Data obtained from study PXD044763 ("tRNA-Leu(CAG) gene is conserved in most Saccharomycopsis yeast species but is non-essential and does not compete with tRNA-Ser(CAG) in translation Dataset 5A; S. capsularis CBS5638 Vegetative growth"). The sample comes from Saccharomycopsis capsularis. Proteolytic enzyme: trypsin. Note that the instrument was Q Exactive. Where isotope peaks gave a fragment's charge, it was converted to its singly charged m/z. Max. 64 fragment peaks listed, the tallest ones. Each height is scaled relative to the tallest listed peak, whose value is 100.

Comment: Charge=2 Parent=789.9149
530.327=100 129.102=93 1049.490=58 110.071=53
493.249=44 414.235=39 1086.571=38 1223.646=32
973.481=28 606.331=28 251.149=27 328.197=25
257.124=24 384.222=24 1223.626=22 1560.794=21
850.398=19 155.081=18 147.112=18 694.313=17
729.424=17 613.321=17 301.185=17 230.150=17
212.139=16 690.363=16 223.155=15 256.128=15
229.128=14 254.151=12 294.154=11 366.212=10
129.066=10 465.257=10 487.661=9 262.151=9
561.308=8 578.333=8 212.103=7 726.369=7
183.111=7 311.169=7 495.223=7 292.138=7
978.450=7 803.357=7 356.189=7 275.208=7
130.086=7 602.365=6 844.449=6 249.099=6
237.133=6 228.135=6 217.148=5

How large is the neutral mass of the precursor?
The expression (m/z − 1.00728) × 2 evaluates to 1577.815 Da.

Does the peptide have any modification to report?
No, there is none to report.

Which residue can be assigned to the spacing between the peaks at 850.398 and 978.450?
Measured gap 128.052 versus residue mass 128.059: a match to glutamine (Q).

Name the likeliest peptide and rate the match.
1) GAAGVHIEDQAPGTKK | firm

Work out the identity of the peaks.
ion	m/z
imm. H	110.071
b2	129.066
y1-H2O	129.102
y1-NH3	130.086
y1	147.112
internal PG	155.081
internal TK-H2O	212.139
internal HI-CO	223.155
internal AGV	228.135
a4	229.128
internal TK	230.150
internal VH	237.133
internal HI	251.149
internal PGT	256.128
b4	257.124
y2	275.208
internal GVH	294.154
a5	328.197
b5	356.189
internal PGTK	384.222
a6	465.257
b6	493.249
y5	530.327
b7	606.331
y13²⁺	690.363
y7	729.424
y8	844.449
b9	850.398
y9	973.481
b10	978.450
b11	1049.490
y10	1086.571
y11	1223.646